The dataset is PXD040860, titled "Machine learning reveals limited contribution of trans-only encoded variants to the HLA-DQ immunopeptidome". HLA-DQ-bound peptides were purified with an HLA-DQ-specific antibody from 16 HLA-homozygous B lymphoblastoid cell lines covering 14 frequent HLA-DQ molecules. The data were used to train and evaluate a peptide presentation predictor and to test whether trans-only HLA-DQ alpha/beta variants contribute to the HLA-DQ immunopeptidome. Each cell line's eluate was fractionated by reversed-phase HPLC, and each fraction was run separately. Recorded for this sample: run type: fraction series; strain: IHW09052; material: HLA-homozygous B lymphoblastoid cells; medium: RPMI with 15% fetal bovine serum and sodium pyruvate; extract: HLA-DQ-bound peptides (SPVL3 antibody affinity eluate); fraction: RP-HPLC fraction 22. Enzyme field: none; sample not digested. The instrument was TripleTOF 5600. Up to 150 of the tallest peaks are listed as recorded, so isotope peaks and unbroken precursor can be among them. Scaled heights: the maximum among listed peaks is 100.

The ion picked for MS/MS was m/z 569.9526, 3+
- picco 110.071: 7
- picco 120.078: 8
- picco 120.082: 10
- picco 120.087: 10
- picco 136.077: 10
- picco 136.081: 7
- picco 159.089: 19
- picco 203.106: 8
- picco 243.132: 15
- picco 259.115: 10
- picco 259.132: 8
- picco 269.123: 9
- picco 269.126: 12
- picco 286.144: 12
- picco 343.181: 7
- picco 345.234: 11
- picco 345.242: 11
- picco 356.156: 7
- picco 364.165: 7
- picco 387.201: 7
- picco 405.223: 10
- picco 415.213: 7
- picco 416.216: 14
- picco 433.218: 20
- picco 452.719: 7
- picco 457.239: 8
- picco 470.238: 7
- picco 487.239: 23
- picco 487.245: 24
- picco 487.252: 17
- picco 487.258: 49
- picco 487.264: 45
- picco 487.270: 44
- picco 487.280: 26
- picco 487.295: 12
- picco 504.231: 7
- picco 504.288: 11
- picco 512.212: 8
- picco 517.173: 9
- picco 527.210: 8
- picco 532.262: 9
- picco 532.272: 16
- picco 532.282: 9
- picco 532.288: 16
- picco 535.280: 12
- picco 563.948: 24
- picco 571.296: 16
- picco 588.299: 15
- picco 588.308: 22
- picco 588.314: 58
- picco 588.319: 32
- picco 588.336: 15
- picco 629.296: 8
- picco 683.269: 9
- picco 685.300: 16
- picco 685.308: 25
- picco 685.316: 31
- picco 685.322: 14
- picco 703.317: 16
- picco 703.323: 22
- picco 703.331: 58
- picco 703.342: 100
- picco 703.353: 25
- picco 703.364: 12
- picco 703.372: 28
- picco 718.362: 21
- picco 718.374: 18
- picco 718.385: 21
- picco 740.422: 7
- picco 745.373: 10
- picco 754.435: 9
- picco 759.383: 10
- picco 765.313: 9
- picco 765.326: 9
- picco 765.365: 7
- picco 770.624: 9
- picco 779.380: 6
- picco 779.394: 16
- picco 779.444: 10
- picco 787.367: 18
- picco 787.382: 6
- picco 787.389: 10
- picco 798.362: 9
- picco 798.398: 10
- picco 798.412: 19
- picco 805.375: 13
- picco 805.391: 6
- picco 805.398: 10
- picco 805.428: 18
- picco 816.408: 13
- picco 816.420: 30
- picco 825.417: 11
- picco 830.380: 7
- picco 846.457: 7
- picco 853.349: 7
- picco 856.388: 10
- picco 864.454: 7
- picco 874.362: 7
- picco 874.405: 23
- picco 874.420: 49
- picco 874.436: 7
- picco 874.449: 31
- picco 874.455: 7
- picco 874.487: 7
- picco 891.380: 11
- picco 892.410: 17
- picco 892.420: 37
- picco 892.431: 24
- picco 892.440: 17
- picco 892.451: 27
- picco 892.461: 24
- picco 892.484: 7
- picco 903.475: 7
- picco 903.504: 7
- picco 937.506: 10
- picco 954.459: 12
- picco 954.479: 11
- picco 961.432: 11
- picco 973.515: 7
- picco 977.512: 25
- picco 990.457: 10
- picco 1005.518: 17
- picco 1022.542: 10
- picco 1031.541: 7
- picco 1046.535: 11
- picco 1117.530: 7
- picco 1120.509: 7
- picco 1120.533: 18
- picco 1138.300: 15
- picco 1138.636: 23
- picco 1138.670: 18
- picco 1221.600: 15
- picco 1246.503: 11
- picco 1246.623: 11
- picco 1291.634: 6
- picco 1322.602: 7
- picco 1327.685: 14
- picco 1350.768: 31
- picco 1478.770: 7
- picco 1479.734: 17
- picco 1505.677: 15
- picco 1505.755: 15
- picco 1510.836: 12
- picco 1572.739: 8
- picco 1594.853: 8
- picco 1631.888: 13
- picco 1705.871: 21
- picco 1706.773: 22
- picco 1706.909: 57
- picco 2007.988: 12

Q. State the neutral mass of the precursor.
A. 1706.836 Da, which is the difference m/z − 1.00728 multiplied by 3.

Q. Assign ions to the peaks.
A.
y4 487.264
y5 588.308
y6 703.342
y7 816.420
b3 433.218
b4 532.288
b5 718.362
b6 805.398
b7 892.431
b8 1005.518
b9 1120.533
b10 1221.600
y4-NH3 470.238
y5-NH3 2+ 286.144
y6-H2O 685.322
y7-H2O 798.412
y9-NH3 2+ 487.239
b2-NH3 269.123
b3-H2O 415.213
b6-H2O 787.389
b7-H2O 874.420
a3 405.223
prec-H2O 3+ 563.948
Imm-F 120.082
Imm-W 159.089

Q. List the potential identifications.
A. ERFVWSSLDTPSQR
Chance of being right: 0.99
Alternatives: none

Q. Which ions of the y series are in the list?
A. y4, y5, y6 and y7.

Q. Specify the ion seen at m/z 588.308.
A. At m/z 588.308: y5, corresponding to the last 5 residues (TPSQR), charge 1+.

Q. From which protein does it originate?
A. Lymphocyte activation gene 3 protein (LAG3, P18627), residues 378 to 391.

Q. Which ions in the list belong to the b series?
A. b3, b4, b5, b6, b7, b8, b9 and b10.